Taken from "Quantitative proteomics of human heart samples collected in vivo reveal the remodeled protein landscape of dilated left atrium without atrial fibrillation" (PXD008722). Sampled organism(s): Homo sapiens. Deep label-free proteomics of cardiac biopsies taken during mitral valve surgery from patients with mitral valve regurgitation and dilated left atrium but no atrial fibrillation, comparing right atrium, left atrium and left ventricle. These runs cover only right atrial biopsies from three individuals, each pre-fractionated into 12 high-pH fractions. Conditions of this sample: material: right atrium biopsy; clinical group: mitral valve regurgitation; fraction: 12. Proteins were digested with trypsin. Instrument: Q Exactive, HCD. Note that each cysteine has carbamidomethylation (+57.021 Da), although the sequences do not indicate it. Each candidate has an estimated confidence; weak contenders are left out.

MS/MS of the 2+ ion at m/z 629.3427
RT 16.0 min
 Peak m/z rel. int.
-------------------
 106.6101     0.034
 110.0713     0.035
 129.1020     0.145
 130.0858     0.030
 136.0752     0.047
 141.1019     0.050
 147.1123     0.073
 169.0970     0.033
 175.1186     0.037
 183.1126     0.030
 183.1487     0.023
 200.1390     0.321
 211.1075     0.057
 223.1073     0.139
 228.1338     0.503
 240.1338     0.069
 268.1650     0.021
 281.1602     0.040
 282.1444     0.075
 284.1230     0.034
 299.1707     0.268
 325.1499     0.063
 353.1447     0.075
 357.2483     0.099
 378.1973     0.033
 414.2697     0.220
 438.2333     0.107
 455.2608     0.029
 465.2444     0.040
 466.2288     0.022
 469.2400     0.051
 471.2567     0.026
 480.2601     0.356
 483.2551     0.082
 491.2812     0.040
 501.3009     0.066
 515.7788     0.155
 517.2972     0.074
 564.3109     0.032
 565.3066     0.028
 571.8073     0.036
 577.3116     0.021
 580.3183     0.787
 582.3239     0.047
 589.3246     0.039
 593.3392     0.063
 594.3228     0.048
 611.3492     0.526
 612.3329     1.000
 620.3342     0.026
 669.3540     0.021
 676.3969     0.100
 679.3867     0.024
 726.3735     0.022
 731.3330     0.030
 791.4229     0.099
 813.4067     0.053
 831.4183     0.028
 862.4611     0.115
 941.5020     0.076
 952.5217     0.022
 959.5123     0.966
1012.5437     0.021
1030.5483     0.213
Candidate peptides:
* NLAPADGKLSGSK, probability 0.99
Modifications: none | Theoretical neutral mass: 1256.6725 Da | Precursor error: -1.3 ppm | Share of listed intensity explained: 50% | From protein: EH domain-containing protein 2 (EHD2, Q9NZN4) | Protein positions: 459-471 | Species: Homo sapiens | Termini: one end was not made by the enzyme
Explained peaks: 129.1020 -> y1-H2O+ | 130.0858 -> y1-NH3+ | 141.1019 -> AP-CO internal | 147.1123 -> y1+ | 169.0970 -> AP internal | 200.1390 -> a2+ | 211.1075 -> b2-NH3+ | 228.1338 -> b2+ | 240.1338 -> APA internal | 281.1602 -> b3-H2O+ | 282.1444 -> b3-NH3+ | 284.1230 -> PAD internal | 299.1707 -> b3+ | 378.1973 -> y4+ | 469.2400 -> PADGK internal | 471.2567 -> y10-H2O++ | 480.2601 -> y10++ | 491.2812 -> y5+ | 515.7788 -> y11++ | 582.3239 -> PADGKL internal | 620.3342 -> precursor-H2O++ | 676.3969 -> y7+ | 791.4229 -> y8+ | 862.4611 -> y9+ | 941.5020 -> y10-H2O+ | 959.5123 -> y10+ | 1012.5437 -> y11-H2O+ | 1030.5483 -> y11+